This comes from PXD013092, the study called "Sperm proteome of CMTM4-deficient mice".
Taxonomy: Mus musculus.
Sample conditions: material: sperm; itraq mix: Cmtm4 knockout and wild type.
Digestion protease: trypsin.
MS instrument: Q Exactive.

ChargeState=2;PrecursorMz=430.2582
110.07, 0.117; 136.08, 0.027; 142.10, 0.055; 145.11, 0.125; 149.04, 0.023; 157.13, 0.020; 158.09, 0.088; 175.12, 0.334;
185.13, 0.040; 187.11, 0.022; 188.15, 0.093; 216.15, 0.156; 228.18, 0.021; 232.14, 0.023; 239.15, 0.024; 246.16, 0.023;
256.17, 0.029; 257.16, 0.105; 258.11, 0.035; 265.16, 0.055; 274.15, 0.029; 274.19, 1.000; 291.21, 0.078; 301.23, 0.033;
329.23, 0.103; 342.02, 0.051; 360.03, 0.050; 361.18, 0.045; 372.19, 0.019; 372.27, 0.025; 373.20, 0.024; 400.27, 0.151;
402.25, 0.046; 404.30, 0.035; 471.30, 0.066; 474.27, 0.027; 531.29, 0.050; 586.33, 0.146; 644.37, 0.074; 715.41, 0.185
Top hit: (itraq4)-ALAADVR (confidence 0.99)
Modifications: an iTRAQ 4-plex tag on the N-terminus; Elemental formula: C34[13C]3H66N11[15N]O11; Intensity explained: 74%; Backbone bonds with an ion: 6 of 6; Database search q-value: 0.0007; Residues whose order the peaks leave open: none
Annotation:
145.11	intact tag
157.13	internal LA-CO
158.09	y1-NH3
175.12	y1
185.13	internal LA
188.15	a1
216.15	b1
256.17	internal LAA
257.16	y2-NH3
258.11	internal AAD
274.19	y2
301.23	a2
329.23	b2
372.19	y3-NH3
372.27	a3
400.27	b3
471.30	b4
531.29	y5
586.33	b5
644.37	y6